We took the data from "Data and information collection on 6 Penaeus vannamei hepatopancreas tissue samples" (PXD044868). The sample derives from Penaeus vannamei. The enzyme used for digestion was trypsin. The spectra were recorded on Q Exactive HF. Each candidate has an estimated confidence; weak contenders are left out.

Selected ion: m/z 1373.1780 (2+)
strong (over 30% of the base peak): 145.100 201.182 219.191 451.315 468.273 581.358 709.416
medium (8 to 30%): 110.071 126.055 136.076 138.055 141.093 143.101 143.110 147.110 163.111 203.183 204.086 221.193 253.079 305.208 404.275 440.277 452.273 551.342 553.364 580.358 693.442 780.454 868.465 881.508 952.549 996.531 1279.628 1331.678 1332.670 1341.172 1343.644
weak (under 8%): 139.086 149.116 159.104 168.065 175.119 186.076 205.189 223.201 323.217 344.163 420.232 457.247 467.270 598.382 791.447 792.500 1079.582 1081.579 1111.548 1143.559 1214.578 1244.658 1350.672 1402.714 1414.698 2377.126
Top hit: [iTRAQ8plex]-YIQATDM[Oxidation]AEASYEC[Carbamidomethyl]VLEK[iTRAQ8plex]
How sure: almost certain
Alternative assignments: none in contention
Calculated mass: 2744.3498 Da
Mass error: -3.1 ppm
Backbone bonds with an ion: 16 of 17
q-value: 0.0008
Source protein: Cofilin/actin-depolymerizing factor (C7M84_014722, A0A3R7Q305)
Residues: 124-141
Species: Penaeus vannamei
Neutral mass: 2744.341 Da
Residues whose order the peaks leave open: A8-E9
Peak annotations:
468.27	b_1
451.32	y_1
581.36	b_2
709.42	b_3
996.53	b_6
580.36	y_2
693.44	y_3
780.45	b_4
1341.17	precursor-CH4SO²⁺
440.28	a_1
136.08	Imm-Y
553.36	a_2
952.55	y_5
1332.67	y_8+i
1331.68	y_8
881.51	b_5
1343.64	b_9
1244.66	y_7
1402.71	y_9
1081.58	y_6
1414.70	b_10
792.50	y_4
1350.67	b_10-CH4SO
1143.56	b_7